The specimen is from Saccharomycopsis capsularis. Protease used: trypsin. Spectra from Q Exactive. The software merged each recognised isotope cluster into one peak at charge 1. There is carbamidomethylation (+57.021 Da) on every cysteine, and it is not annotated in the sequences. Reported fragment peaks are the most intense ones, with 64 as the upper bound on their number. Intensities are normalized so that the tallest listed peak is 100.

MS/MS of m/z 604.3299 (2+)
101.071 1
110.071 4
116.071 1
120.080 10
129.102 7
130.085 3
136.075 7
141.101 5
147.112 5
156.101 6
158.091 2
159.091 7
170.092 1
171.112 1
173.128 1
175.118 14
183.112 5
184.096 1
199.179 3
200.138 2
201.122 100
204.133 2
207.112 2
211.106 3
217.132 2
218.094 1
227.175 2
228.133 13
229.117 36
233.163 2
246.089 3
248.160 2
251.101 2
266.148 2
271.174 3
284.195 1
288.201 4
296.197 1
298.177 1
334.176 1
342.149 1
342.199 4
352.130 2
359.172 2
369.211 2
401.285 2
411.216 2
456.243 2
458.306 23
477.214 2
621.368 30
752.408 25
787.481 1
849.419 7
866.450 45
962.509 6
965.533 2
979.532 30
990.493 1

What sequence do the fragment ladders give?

Since the precursor at m/z 604.3299 has charge 2+, its neutral mass is 1206.645 Da.

Starting from water plus a proton (19.018), the y series reads from the C-terminus:
y1 175.118: +156.100 = R
y2 288.201: +113.083 = L/I
y3 401.285: +113.084 = L/I
y4 458.306: +57.021 = G
y5 621.368: +163.062 = Y
y6 752.408: +131.040 = M
y7 866.450: +114.042 = N
y8 979.532: +113.082 = L/I
Taking the last y ion from MH+ leaves 228.12 = a gap that fits D + L/I, or E + V (order open)

b series read N-terminus first; origin at a proton (1.007):
b2 229.117: +228.110 = a gap that fits D + L/I, or E + V, or M + P (order open)
b3 342.199: +113.082 = L/I
b4 456.243: +114.044 = N

From these steps alone: <228.110>LNMYGLLR. Read L as L or I.

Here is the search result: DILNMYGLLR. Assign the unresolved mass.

Gap 228.110 -> DI (228.111)
The peptide's calculated mass is 1206.643 Da.

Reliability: very high, 99%
What each peak is: 136.075 Imm-Y, 158.091 y1-NH3, 171.112 internal GL, 175.118 y1, 199.179 internal IL-CO, 200.138 internal LN-CO, 201.122 a2, 211.106 b2-H2O, 218.094 internal NM-CO, 227.175 internal IL, 228.133 internal LN, 229.117 b2, 246.089 internal NM, 271.174 y2-NH3, 284.195 internal GLL, 288.201 y2, 334.176 internal YGL, 342.199 b3, 352.130 internal MYG, 359.172 internal LNM, 401.285 y3, 456.243 b4, 458.306 y4, 621.368 y5, 752.408 y6, 849.419 y7-NH3, 866.450 y7, 962.509 y8-NH3, 979.532 y8